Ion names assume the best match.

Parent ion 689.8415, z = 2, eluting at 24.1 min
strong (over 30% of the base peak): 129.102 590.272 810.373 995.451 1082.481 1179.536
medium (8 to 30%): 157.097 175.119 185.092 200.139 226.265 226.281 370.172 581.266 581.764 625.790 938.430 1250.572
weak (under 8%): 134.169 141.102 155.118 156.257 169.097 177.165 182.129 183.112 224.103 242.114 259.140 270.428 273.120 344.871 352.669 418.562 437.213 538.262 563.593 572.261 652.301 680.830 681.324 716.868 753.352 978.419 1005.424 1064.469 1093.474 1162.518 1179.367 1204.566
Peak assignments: internal-AP-28 = 141.102 | internal-PS-28 = 157.097 | internal-AP = 169.097 | y1 = 175.119 | b2-18 = 182.129 | b2-17 = 183.112 | internal-PS = 185.092 | b2 = 200.139 | internal-PSG-18 = 224.103 | internal-PSG = 242.114 | y2-17 = 273.120 | internal-PSGQ = 370.172 | y3 = 437.213 | y4 = 538.262 | y11-18^2 = 581.266 | y11-17^2 = 581.764 | y11^2 = 590.272 | y12^2 = 625.790 | y5 = 652.301 | prec-18^2 = 680.830 | prec-17^2 = 681.324 | y6 = 753.352 | y7 = 810.373 | y8 = 938.430 | y9-17 = 978.419 | y9 = 995.451 | y10-18 = 1064.469 | y10 = 1082.481 | y11-17 = 1162.518 | y11 = 1179.536 | b12 = 1204.566 | y12 = 1250.572
Candidates:
- KAPSGQGTNTFDR (99%)
Modified residues: none | Molecular formula: C57H91N19O21 | Monoisotopic mass: 1377.6637 Da | Share of listed intensity explained: 82% | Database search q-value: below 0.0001 | Source protein: Small ribosomal subunit protein uS10 domain-containing protein (CHLRE_16g660150v5, A0A2K3CTK0) | Position in protein: 69-81 | Precursor neutral mass: 1377.668 Da | Stretches of unproven order: F11-D12

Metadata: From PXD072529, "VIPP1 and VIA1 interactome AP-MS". The study covers Synechocystis sp. PCC 6803 and Chlamydomonas reinhardtii. Sample conditions: extract: co-immunoprecipitation eluate, in-gel trypsin digest. Digested with trypsin. The experiment used HCD for fragmentation.